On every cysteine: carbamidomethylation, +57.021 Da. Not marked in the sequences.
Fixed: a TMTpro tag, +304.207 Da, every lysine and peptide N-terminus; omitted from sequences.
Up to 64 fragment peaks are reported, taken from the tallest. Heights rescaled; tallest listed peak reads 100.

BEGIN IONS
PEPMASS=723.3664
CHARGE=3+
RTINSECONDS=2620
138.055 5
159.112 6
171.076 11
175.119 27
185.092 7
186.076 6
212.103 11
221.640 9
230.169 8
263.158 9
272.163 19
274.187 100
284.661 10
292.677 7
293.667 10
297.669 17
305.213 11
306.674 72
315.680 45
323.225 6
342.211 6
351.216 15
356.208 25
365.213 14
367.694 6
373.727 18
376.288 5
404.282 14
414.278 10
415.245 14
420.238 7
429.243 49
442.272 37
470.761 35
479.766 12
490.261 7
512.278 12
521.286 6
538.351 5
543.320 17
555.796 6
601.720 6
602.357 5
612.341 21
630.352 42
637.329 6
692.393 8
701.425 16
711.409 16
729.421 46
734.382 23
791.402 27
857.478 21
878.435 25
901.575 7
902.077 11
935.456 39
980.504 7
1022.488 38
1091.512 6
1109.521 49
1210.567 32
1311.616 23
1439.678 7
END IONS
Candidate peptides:
1. HTSVQTTSSGSGPFTDVR (99%)
Modified residues: only the fixed ones; Calculated monoisotopic mass: 2167.0830 Da; From protein: Fibronectin (FN1, P02751); Location: 273-290; Neutral mass: 2167.077 Da; Residues whose order the peaks leave open: T15-D16
What each peak is:
* 175.119 = y1
* 274.187 = y2
* 490.261 = y4
* 637.329 = y5
* 734.382 = y6
* 367.694 = y6^2+
* 791.402 = y7
* 878.435 = y8
* 935.456 = y9
* 1022.488 = y10
* 1109.521 = y11
* 1210.567 = y12
* 1311.616 = y13
* 1439.678 = y14
* 442.272 = b1
* 221.640 = b1^2+
* 543.320 = b2
* 272.163 = b2^2+
* 630.352 = b3
* 315.680 = b3^2+
* 729.421 = b4
* 365.213 = b4^2+
* 857.478 = b5
* 429.243 = b5^2+
* 479.766 = b6^2+
* 1091.512 = y11-H2O
* 263.158 = b2-H2O^2+
* 612.341 = b3-H2O
* 306.674 = b3-H2O^2+
* 711.409 = b4-H2O
* 356.208 = b4-H2O^2+
* 420.238 = b5-H2O^2+
* 470.761 = b6-H2O^2+
* 521.286 = b7-H2O^2+
* 414.278 = a1
* 602.357 = a3
* 701.425 = a4
* 305.213 = tag ion

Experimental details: Taxonomy: Homo sapiens. Cleaved with trypsin. Spectra were recorded on Orbitrap Exploris 480 using HCD fragmentation.